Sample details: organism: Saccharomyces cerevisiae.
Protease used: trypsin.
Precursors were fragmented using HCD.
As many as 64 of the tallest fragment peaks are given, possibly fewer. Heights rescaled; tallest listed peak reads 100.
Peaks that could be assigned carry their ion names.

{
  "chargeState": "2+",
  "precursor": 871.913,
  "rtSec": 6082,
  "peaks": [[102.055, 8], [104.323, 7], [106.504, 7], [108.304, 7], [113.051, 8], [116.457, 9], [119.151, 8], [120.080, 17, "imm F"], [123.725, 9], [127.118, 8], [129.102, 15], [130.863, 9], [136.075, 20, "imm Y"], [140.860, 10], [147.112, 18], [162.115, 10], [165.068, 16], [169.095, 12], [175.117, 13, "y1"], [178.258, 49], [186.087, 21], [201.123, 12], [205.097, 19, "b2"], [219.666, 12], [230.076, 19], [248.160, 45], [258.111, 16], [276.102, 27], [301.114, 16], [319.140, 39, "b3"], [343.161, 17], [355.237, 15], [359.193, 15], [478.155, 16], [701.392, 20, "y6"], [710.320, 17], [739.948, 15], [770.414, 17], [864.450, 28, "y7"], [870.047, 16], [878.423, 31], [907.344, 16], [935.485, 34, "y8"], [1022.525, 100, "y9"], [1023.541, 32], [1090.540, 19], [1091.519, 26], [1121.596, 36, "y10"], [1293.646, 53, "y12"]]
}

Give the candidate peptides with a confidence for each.
GFNMGDVSAYADLVQR - 99%

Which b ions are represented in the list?
b2 and b3.

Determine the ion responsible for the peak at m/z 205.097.
That's b2 at m/z 205.097, in other words the first 2 residues (GF), charge 1+.